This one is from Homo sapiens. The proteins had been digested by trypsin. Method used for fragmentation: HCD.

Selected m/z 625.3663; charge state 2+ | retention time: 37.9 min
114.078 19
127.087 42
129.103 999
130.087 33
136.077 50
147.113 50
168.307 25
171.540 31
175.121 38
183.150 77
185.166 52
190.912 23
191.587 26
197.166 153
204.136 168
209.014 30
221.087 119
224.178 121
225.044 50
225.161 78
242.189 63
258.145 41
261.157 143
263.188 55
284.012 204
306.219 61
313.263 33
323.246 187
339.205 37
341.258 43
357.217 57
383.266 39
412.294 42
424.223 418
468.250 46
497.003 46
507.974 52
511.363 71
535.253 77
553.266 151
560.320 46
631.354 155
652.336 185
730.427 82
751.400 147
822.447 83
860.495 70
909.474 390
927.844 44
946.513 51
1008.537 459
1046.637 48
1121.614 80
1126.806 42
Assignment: KLVSAVVEYGGK 99%
Calculated mass: 1248.7078 Da
Precursor error: +8.2 ppm
Share of listed intensity explained: 67%
Source protein: Vacuolar protein sorting-associated protein 45 (VPS45, Q9NRW7)
Location: 421-432
Taxon: Homo sapiens
Residues whose order the peaks leave open: K1-L2
Interpreted peaks:
114.078 19 none
127.087 42 none
129.103 999 y1-H2O+
130.087 33 y1-NH3+
136.077 50 Imm-Y
147.113 50 y1+
168.307 25 none
171.540 31 none
175.121 38 none
183.150 77 none
185.166 52 none
190.912 23 none
191.587 26 none
197.166 153 none
204.136 168 y2+
209.014 30 none
221.087 119 none
224.178 121 b2-H2O+
225.044 50 none
225.161 78 b2-NH3+
242.189 63 b2+
258.145 41 int(VSA)
261.157 143 y3+
263.188 55 none
284.012 204 none
306.219 61 none
313.263 33 a3+
323.246 187 b3-H2O+
339.205 37 none
341.258 43 b3+
357.217 57 int(VSAV)
383.266 39 none
412.294 42 none
424.223 418 y4+
468.250 46 none
497.003 46 none
507.974 52 none
511.363 71 none
535.253 77 y5-H2O+
553.266 151 y5+
560.320 46 none
631.354 155 none
652.336 185 y6+
730.427 82 none
751.400 147 y7+
822.447 83 y8+
860.495 70 none
909.474 390 y9+
927.844 44 none
946.513 51 none
1008.537 459 y10+
1046.637 48 none
1121.614 80 none
1126.806 42 none